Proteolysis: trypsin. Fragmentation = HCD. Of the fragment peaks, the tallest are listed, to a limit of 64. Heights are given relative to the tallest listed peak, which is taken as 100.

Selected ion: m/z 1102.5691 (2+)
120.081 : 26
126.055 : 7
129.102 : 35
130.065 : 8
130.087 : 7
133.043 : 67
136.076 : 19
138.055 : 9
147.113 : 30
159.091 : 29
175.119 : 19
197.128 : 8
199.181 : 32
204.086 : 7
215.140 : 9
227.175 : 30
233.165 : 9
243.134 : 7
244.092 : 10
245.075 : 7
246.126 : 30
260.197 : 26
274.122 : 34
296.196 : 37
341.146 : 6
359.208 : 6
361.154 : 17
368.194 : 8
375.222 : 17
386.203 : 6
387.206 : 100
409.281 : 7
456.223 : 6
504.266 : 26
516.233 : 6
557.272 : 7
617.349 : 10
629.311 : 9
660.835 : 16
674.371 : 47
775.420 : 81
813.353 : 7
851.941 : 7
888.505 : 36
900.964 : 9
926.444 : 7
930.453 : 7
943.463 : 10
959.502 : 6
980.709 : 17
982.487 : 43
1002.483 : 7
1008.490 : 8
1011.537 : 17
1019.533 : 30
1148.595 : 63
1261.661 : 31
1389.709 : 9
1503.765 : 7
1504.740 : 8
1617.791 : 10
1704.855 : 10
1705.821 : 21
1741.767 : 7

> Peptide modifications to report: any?
Yes. Present: carbamidomethylation on C3.

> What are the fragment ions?
129.102 (y1-H2O) | 130.087 (y1-NH3) | 133.043 (Imm-C(cam)) | 147.113 (y1) | 197.128 (internal IT-H2O) | 199.181 (a2) | 215.140 (internal IT) | 227.175 (b2) | 243.134 (internal IE) | 245.075 (internal ED) | 246.126 (internal LC[Carbamidomethyl]-CO) | 260.197 (y2) | 274.122 (internal LC[Carbamidomethyl]) | 359.208 (a3) | 361.154 (internal C[Carbamidomethyl]LS) | 375.222 (y3) | 387.206 (b3) | 504.266 (y4) | 617.349 (y5) | 674.371 (y6) | 775.420 (y7) | 888.505 (y8) | 900.964 (y16-NH3²⁺) | 926.444 (b8-NH3) | 943.463 (b8) | 1019.533 (y9) | 1148.595 (y10) | 1261.661 (y11) | 1389.709 (y12) | 1503.765 (y13) | 1617.791 (y14) | 1704.855 (y15)

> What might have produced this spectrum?
ILC[Carbamidomethyl]LSNNQIEMITGLEDLK [0.99]

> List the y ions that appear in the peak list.
y1, y2, y3, y4, y5, y6, y7, y8, y9, y10, y11, y12, y13, y14 and y15.

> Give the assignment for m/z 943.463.
m/z 943.463 corresponds to b8, i.e. the first 8 residues (ILCLSNNQ), charge 1+.

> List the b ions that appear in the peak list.
b2, b3 and b8.

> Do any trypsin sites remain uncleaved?
The peptide contains none.